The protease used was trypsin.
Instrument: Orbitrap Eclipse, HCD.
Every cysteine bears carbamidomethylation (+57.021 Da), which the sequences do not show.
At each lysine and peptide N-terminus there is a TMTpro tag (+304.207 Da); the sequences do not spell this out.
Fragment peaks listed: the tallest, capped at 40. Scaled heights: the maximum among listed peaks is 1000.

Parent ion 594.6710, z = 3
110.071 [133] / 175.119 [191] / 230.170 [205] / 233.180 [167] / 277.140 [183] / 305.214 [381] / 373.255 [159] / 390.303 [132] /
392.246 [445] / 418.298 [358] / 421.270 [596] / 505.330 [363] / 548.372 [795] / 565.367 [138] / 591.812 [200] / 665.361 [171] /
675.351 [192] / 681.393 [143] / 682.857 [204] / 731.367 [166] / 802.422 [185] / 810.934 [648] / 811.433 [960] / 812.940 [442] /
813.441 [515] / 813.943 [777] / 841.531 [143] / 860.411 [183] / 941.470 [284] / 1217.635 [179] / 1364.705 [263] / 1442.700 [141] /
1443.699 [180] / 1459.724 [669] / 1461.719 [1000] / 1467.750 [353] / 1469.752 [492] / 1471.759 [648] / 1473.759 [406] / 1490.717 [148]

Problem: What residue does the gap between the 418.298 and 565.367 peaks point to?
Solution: The observed gap, 147.069, agrees with the residue mass of phenylalanine (F), 147.068.

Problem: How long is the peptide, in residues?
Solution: It contains 9 residues.

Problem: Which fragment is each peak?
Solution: 548.372 is y2 +PK, 841.531 is y4 +HR, 421.270 is y4^2, 1217.635 is y7 +CSE, 1364.705 is y8 +F, 682.857 is y8^2, 418.298 is b1 +L, 565.367 is b2 +F, 941.470 is b5 +CSE, 390.303 is a1, 110.071 is imm. H, 305.214 is cleaved tag

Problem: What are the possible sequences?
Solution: LFCSEHRPK
Estimated confidence: fairly confident, 95%

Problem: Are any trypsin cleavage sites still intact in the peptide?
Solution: None were missed.

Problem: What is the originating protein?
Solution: High mobility group protein B2 (HMGB2, P26583), residues 104 to 112.

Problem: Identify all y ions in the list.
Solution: y2, y4, y7 and y8.

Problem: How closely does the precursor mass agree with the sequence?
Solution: Theory gives m/z 594.6707; the error is then +0.5 ppm.